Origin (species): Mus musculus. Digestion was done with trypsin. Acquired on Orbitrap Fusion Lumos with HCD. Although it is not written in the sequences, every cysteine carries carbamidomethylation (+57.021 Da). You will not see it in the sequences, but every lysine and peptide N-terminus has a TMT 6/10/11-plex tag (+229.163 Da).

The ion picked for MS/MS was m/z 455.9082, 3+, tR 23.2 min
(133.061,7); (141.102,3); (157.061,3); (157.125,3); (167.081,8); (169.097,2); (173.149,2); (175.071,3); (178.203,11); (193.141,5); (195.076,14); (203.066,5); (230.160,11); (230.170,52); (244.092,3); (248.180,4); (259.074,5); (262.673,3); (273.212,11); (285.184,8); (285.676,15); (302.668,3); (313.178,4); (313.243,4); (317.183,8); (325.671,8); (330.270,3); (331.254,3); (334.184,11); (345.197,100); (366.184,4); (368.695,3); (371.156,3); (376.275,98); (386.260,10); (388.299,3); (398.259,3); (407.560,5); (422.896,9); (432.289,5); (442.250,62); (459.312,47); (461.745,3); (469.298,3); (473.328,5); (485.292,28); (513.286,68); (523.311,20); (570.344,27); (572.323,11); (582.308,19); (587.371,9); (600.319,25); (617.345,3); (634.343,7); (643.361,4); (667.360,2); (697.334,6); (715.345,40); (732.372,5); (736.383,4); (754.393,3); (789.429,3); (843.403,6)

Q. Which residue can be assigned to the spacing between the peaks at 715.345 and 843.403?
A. With a residue mass of 128.059, glutamine (Q) matches the gap of 128.058.

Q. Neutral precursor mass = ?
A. Subtract 1.00728 from the m/z and multiply the result by 3: 1364.703 Da.

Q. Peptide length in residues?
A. Peptide length = 8 residues.

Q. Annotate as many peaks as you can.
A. {"141.102": "internal PA-CO", "169.097": "internal PA", "175.071": "internal SD-CO", "203.066": "internal SD", "230.170": "cleaved tag", "244.092": "internal DQ", "345.197": "b1", "371.156": "internal PASD", "376.275": "y1", "442.250": "b2", "459.312": "y2-CH4SO", "485.292": "a3", "513.286": "b3", "523.311": "y2", "572.323": "a4", "582.308": "b4-H2O", "587.371": "y3-CH4SO", "600.319": "b4", "634.343": "y3-NH3", "697.334": "b5-H2O", "715.345": "b5", "789.429": "y5-CH4SO", "843.403": "b6"}

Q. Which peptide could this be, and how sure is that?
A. DPASDQM[Oxidation]K 99%

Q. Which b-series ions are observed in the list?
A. b1, b2, b3, b4, b5 and b6.

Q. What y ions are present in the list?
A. y1 and y2.

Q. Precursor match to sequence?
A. Against the calculated m/z of 455.9077, the error is +1.2 ppm.